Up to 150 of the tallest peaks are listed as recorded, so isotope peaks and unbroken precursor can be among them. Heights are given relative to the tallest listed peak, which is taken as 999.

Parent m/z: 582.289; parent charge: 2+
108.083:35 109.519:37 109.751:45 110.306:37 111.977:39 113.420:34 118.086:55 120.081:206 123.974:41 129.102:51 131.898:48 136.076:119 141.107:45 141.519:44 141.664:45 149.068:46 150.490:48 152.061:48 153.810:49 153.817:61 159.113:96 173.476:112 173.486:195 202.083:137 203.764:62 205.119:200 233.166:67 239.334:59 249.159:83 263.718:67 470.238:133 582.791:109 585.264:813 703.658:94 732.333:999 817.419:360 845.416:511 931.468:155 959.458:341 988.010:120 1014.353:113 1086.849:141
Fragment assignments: 118.09: y1+ +V, 205.12: y2+ +S, 470.24: b4+, 585.26: b5+ +D, 732.33: b6+ +F, 845.42: b7+ +L, 959.46: b8+ +N, 817.42: a7+, 931.47: a8+, 202.08: internal NS, 120.08: imm. F
Peptide: RTPDDFLNSV - high, 99%
PTMs: none; Molecular formula: C50H78N14O18; Calculated monoisotopic mass: 1162.5619 Da; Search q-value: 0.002; Protein: Transcriptional coactivator YAP1 (YAP1, P46937); Species: Homo sapiens; Neutral mass: 1162.563 Da; Residues the ladder does not order: R1-D4

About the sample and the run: The sample was prepared from Homo sapiens. Conditions of this sample: run type: fraction series; strain: SK-N-MC expressing HLA-A*02:01; material: cells; health: Ewing sarcoma; treatment: untreated; extract: HLA class I peptides (bb7.2 immunoprecipitation); fraction: 1. Enzyme field: none; sample not digested. The data come from Orbitrap Fusion.